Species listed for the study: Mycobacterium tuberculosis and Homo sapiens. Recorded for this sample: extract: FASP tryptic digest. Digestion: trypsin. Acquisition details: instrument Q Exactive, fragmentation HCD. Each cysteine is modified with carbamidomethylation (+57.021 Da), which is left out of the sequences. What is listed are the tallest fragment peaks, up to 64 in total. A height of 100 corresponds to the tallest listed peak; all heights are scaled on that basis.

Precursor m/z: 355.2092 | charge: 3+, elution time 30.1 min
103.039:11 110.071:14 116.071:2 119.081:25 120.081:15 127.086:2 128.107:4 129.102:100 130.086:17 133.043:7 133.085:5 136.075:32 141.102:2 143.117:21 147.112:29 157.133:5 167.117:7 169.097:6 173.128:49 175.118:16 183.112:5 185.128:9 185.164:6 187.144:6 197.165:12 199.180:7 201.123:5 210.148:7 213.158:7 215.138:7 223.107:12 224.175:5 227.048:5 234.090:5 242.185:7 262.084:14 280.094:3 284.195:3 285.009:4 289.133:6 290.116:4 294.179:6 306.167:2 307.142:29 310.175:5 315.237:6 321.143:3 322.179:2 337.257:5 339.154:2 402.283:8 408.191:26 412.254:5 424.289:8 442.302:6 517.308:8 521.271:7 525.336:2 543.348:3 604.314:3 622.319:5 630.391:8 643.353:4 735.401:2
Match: SLKLTLTCK, probability 0.99
Modifications: only the fixed ones
Molecular formula: C46H86N12O14S
Share of listed intensity explained: 47%
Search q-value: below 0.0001
Protein: Cysteine-rich secretory protein 3 (CRISP3, P54108)
Location: 218-226
Taxon: Homo sapiens
Observed mass: 1062.606 Da
Marked peaks:
mz,ion
129.102,y1-H2O
130.086,y1-NH3
133.043,imm. C(cam)
147.112,y1
173.128,a2
183.112,b2-H2O
201.123,b2
289.133,y2-H2O
290.116,y2-NH3
307.142,y2
408.191,y3
424.289,b4-H2O
442.302,b4
521.271,y4
525.336,b5-H2O
543.348,b5
604.314,y5-H2O
622.319,y5
735.401,y6